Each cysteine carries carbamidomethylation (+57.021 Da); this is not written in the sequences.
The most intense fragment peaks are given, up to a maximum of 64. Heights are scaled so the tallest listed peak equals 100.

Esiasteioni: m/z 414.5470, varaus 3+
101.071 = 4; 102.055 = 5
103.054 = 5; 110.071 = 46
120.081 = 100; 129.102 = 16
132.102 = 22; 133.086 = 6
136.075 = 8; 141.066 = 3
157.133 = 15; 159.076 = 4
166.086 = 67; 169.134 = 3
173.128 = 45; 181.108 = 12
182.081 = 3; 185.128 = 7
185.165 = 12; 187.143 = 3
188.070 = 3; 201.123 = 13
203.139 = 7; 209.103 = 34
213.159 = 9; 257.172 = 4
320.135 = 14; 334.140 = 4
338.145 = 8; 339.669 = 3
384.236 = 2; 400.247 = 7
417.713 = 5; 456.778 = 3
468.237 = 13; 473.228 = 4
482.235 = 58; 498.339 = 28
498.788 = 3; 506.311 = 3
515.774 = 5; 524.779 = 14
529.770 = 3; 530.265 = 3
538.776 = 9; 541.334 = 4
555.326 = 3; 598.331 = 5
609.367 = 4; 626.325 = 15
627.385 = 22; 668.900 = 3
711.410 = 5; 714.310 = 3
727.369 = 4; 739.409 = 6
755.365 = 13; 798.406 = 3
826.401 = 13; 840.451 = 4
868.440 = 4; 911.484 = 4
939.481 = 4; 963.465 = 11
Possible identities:
1. HAEPSRVGELF (prob. 0.99)
PTMs: none; Formula: C55H84N16O17; Backbone bonds with an ion: 6 of 10; Protein match: Alpha-internexin (INA, Q16352); Cleavage: one end was not made by the enzyme
Ions assigned: 102.055 E immonium, 110.071 H immonium, 120.081 F immonium, 166.086 y1, 181.108 a2, 209.103 b2, 320.135 b3-H2O, 338.145 b3, 339.669 b6++, 417.713 b8++, 473.228 b9-H2O++, 482.235 b9++, 529.770 b10-H2O++, 530.265 b10-NH3++, 538.776 b10++, 626.325 int PSRVGE, 963.465 b9

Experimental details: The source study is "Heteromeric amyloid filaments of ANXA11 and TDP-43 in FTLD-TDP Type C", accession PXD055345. Taxon: Homo sapiens. The proteins had been digested by chymotrypsin. Instrument: Q Exactive Plus (fragmentation by HCD).